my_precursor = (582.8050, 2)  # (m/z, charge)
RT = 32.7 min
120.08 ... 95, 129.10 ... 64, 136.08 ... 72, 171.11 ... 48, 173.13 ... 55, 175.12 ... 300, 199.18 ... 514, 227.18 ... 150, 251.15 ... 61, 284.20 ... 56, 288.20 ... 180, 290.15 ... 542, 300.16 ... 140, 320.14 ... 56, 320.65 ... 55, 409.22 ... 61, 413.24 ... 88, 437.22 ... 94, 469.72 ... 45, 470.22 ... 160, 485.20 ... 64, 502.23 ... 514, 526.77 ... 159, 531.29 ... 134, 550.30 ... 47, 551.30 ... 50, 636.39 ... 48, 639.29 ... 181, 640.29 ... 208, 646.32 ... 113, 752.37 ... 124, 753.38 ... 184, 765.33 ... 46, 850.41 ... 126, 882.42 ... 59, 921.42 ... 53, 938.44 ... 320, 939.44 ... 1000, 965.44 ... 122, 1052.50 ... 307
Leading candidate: IIGELHPDDR
Certainty: 99%
Modified residues: none; Elemental formula: C50H81N15O17; Matched intensity: 48%; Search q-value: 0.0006; From protein: Cytochrome b5 (Cyb5a, P56395); Taxon: Mus musculus; Cleavage: one end was not made by the enzyme
Interpreted peaks:
| m/z | ion |
|---|---|
| 175.12 | y1 |
| 290.15 | y2 |
| 502.23 | y4 |
| 639.29 | y5 |
| 752.37 | y6 |
| 938.44 | y8 |
| 469.72 | y8++ |
| 227.18 | b2 |
| 284.20 | b3 |
| 413.24 | b4 |
| 485.20 | y4-NH3 |
| 199.18 | a2 |
| 171.11 | internal-IG |
| 251.15 | internal-LH |
| 300.16 | internal-IGE |
| 437.22 | internal-GELH |

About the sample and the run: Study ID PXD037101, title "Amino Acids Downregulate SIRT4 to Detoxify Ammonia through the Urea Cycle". The sample analysed here came from Mus musculus. FASP digestion with trypsin, immunoaffinity enrichment of carbamyl-lysine peptides with a pan-anti-carbamyl lysine antibody, desalting; nanoLC C18 reversed-phase on an Orbitrap Fusion Lumos, data-dependent acquisition with HCD fragmentation. Sample conditions: material: liver; extract: carbamyl-lysine peptide immunoenrichment. The peptides result from digestion with trypsin. Peptides were fragmented with HCD and the spectra were recorded on Orbitrap Fusion Lumos.